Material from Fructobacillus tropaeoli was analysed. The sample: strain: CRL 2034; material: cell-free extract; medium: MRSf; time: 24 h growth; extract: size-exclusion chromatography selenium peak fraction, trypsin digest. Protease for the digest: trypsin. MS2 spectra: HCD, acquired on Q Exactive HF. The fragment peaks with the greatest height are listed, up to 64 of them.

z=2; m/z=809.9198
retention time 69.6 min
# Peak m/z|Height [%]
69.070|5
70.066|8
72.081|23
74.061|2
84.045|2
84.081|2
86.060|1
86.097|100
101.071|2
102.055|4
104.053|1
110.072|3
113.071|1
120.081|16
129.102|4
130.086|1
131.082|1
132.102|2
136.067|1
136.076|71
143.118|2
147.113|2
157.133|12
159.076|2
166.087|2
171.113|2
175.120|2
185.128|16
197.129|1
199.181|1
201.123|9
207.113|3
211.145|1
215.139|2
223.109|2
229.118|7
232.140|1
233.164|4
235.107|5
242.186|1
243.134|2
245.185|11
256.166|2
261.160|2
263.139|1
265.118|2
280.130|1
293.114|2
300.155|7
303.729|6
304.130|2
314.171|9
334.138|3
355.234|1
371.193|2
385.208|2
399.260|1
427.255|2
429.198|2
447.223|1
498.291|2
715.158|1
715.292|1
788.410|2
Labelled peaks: {"V immonium": 72.081, "E-H2O immonium": 84.045, "L/I immonium": 86.097, "Q immonium": 101.071, "E immonium": 102.055, "y_1": 132.102, "Y immonium": 136.076, "a_2": 157.133, "b_2": 185.128, "int YA-CO": 207.113, "int LE-CO": 215.139, "int YA": 235.107, "int LE": 243.134, "y_2": 245.185, "int VY": 263.139, "b_3": 314.171, "a_4": 399.260, "b_4": 427.255, "b_5": 498.291}
Suggested sequence: ALEIAQENDGVYAIL
Est. probability: 50%
Not ruled out: none in contention
Neutral mass: 1617.825 Da